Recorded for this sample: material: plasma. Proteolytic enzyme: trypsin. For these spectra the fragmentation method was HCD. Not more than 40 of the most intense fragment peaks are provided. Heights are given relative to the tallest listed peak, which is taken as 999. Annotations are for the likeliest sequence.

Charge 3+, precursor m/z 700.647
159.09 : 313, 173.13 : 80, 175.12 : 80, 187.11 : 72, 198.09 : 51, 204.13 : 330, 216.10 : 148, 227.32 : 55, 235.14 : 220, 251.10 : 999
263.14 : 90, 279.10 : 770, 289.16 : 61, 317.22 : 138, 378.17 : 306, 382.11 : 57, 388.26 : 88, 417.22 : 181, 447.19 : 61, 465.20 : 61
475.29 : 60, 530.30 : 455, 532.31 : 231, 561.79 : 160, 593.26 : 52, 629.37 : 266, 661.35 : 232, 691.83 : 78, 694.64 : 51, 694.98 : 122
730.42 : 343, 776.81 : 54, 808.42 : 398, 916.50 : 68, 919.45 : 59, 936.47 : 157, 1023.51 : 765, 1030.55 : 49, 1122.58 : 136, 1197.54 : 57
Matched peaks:
| m/z | ion |
|---|---|
| 175.12 | y1 +R |
| 289.16 | y2 +N |
| 417.22 | y3 +Q |
| 530.30 | y4 +I |
| 629.37 | y5 +V |
| 730.42 | y6 +T |
| 916.50 | y7 +W |
| 1030.55 | y9 +GG |
| 263.14 | b2 +VY |
| 235.14 | a2 |
| 694.64 | precursor-18^3 |
| 694.98 | precursor-17^3 |
| 382.11 | YCD internal |
| 159.09 | Imm-W |
Peptide candidates: {"VYCDMNTENGGWTVIQNR": "99%"}
Chemical formula: C88H134N26O30S2 | Intensity explained: 30% | Stretches of unproven order: V1-Y2, C3-N9